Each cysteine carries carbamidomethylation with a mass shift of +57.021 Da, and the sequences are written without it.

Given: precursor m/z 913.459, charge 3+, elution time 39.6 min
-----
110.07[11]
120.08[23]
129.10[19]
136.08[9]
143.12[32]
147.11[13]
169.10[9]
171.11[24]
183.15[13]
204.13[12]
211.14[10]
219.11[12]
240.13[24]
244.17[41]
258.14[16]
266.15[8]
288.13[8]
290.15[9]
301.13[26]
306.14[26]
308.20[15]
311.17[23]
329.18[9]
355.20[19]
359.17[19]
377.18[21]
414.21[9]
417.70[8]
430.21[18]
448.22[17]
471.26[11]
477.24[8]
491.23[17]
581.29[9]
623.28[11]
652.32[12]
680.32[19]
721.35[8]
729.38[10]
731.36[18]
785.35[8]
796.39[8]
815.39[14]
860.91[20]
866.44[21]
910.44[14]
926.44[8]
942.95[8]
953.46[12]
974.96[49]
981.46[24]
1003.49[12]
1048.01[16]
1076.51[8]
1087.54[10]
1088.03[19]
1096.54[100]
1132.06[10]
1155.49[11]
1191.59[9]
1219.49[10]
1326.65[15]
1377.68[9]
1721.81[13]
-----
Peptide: AVSAFAPPIYTQDFNLHHQEVEPK, probability 99%
PTMs: none
Theoretical neutral mass: 2737.3500 Da
Measured neutral mass: 2737.355 Da
Order not shown by the fragments: A1-V2, P8-I9, T11-D13, F14-L16, Q19-E22
Fragment matches: 110.07 imm H | 120.08 imm F | 129.10 y1-H2O | 136.08 imm Y | 143.12 a2 | 147.11 y1 | 169.10 int(AP) | 171.11 b2 | 183.15 int(PI-CO) | 211.14 int(PI) | 219.11 int(AF) | 240.13 b3-H2O | 244.17 y2 | 258.14 b3 | 266.15 int(APP) | 288.13 int(SAF-H2O) | 290.15 int(AFA) | 306.14 int(SAF) | 308.20 int(PPI) | 311.17 b4-H2O | 329.18 b4 | 355.20 y3-H2O | 377.18 int(SAFA) | 471.26 int(PPIY) | 729.38 y6 | 866.44 y7 | 942.95 y15++ | 1003.49 y8 | 1048.01 y17++ | 1087.54 y18-H2O++ | 1088.03 y18-NH3++ | 1096.54 y18++ | 1132.06 y19++ | 1377.68 y11 | 1721.81 y14
Probable co-eluting peptide: YHLEHPGFPLNSQGDDFGM(ox)TFEGK [z=3] - 204.13 y2 | 301.13 b2 | 414.21 b3 | 581.29 y5 | 680.32 b5 | 785.35 y7 | 981.46 b8 | 1191.59 b10 | 1219.49 y11

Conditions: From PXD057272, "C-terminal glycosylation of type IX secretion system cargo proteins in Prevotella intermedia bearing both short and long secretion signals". The sample analysed here came from Prevotella intermedia ATCC 25611 = DSM 20706. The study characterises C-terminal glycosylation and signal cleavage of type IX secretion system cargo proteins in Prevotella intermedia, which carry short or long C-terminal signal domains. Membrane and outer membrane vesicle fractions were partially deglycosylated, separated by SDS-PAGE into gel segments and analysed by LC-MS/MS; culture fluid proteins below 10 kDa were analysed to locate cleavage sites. Experimental condition: strain: ATCC 25611; medium: brain-heart infusion and tryptic soy broth with hemin, vitamin K and cysteine; time: 24 h growth. Proteolytic enzyme: trypsin. Acquired on Orbitrap Fusion Lumos.